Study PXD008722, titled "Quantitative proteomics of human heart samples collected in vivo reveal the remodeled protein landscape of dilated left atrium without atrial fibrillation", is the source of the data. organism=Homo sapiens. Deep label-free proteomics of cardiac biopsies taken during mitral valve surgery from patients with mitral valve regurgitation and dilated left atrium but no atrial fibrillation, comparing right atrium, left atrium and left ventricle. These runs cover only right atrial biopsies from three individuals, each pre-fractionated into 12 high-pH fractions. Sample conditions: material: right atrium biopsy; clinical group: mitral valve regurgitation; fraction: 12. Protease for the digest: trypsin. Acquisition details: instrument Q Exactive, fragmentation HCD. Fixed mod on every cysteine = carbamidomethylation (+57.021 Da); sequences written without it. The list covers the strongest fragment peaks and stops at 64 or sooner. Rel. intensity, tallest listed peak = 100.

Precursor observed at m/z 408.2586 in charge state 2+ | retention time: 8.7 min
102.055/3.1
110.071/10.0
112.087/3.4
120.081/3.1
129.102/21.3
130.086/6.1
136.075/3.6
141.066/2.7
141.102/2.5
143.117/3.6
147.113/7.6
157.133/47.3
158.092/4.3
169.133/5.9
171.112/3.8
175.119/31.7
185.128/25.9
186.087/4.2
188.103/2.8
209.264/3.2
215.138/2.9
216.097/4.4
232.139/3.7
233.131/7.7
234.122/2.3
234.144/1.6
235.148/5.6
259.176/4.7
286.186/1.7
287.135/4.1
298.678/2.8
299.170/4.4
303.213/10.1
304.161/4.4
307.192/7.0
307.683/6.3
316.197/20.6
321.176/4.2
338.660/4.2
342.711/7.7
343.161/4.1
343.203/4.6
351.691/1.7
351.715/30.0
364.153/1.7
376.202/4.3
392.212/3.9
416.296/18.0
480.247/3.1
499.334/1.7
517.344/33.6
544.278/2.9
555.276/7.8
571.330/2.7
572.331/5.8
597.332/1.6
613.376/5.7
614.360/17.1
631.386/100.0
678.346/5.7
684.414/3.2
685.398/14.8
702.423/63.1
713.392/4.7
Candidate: LANTLKR (99%)
Modifications: none
Chemical formula: C35H66N12O10
Calculated monoisotopic mass: 814.5025 Da
Explained intensity: 75%
Bonds covered: 6 of 6
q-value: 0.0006
From protein: Acetyl-coenzyme A synthetase 2-like, mitochondrial (ACSS1, Q9NUB1)
Taxon: Homo sapiens
Precursor neutral mass: 814.503 Da
Fragment annotation: 175.119 y1; 303.213 y2; 416.296 y3; 517.344 y4; 259.176 y4++; 631.386 y5; 316.197 y5++; 702.423 y6; 351.715 y6++; 185.128 b2; 299.170 b3; 158.092 y1-NH3; 286.186 y2-NH3; 499.334 y4-H2O; 613.376 y5-H2O; 614.360 y5-NH3; 307.192 y5-H2O++; 307.683 y5-NH3++; 684.414 y6-H2O; 685.398 y6-NH3; 342.711 y6-H2O++; 343.203 y6-NH3++; 157.133 a2; 186.087 internal-AN; 188.103 internal-NT-CO; 215.138 internal-TL; 216.097 internal-NT; 287.135 internal-ANT; 112.087 imm R-NH3